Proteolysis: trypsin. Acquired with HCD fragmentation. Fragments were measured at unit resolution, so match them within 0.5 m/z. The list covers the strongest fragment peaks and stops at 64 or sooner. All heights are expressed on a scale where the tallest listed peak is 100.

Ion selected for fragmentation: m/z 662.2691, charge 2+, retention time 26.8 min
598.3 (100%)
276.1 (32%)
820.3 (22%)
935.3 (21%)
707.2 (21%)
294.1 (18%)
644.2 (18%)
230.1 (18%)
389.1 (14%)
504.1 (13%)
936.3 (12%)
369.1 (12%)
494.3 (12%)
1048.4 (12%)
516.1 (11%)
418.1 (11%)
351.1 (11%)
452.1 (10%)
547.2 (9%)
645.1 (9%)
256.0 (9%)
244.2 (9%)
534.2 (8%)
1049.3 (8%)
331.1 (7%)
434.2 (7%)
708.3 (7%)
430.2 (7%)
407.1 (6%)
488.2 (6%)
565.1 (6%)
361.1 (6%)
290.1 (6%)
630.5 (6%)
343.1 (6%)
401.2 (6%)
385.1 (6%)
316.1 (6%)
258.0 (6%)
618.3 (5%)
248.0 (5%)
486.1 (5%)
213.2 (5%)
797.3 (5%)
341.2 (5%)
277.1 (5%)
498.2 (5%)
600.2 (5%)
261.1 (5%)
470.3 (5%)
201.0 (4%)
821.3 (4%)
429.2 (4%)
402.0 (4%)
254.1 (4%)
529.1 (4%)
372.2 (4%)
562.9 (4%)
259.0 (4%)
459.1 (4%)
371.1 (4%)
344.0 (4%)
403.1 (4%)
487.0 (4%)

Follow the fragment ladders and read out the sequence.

The uncharged mass of the precursor at m/z 662.2691 (2+) is 1322.524 Da.

In the y series, reading runs from the C-terminus and begins at water plus a proton (19.018):
y2 290.1: +271.1 = maybe D + R; order not shown
y3 418.1: +128.0 = K/Q
y4 547.2: +129.1 = E
y5 707.2: +160.0 = C(+57.02)
y6 820.3: +113.1 = L/I
y7 935.3: +115.0 = D
y8 1048.4: +113.1 = L/I
From the end of the y ladder to the whole peptide (MH+): 275.1 = maybe C(+57.02) + D, or F + K/Q, or K/Q + M(+15.99); order not shown

b series, read from the N-terminus, beginning at a proton (1.007):
b2 276.1: +275.1 = maybe C(+57.02) + D, or F + K/Q, or K/Q + M(+15.99); order not shown
b3 389.1: +113.0 = L/I
b4 504.1: +115.0 = D

Together the steps give <275.1>LDLC(+57.02)E(K/Q)<271.1>, with each open stretch written as its mass. Mass does not tell L from I, so L stands for either.

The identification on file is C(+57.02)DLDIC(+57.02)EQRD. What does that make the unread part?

275.1 Da is C(+57.02)D, whose residues add up to 275.058.
271.1 Da is RD, whose residues add up to 271.128.
Whole peptide: calculated 1322.523 Da, measured 1322.524.

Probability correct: 0.99
Fragment ions:
y2 290.1
y3 418.1
y4 547.2
y5 707.2
y6 820.3
y7 935.3
y8 1048.4
b2 276.1
b3 389.1
b4 504.1
y3-NH3 401.2
y4-H2O 529.1
b2-H2O 258.0
b3-H2O 371.1
b4-H2O 486.1
a2 248.0
a3 361.1
y5 iso1 708.3
y6 iso1 821.3
y7 iso1 936.3
y8 iso1 1049.3